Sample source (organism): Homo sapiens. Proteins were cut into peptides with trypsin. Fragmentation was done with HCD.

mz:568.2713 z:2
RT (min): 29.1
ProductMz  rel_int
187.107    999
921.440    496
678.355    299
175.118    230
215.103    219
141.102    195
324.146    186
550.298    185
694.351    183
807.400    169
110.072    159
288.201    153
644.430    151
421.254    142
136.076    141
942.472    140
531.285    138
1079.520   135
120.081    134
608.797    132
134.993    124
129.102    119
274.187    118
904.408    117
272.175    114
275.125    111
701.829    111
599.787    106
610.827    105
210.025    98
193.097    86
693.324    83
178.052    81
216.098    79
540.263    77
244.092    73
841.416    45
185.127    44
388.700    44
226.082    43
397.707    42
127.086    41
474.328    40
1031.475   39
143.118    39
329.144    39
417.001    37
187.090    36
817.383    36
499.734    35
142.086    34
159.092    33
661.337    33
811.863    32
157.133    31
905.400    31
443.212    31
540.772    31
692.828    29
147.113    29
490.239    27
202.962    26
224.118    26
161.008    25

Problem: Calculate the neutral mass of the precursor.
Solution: 1134.528 Da. Working: subtract the proton mass 1.00728 from the m/z, then multiply by 2.

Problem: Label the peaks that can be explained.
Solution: 120.081 [immonium F], 175.118 [y1], 187.107 [a2], 215.103 [b2], 216.098 [int(NQ(deam)-CO)], 244.092 [int(NQ(deam))], 274.187 [y2], 329.144 [b3], 421.254 [y3], 550.298 [y4], 678.355 [y5], 807.400 [y6], 904.408 [y7-NH3], 921.440 [y7]

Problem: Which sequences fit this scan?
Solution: DVNQ(deam)QEFVR
P(correct): 98%

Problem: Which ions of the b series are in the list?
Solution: b2 and b3.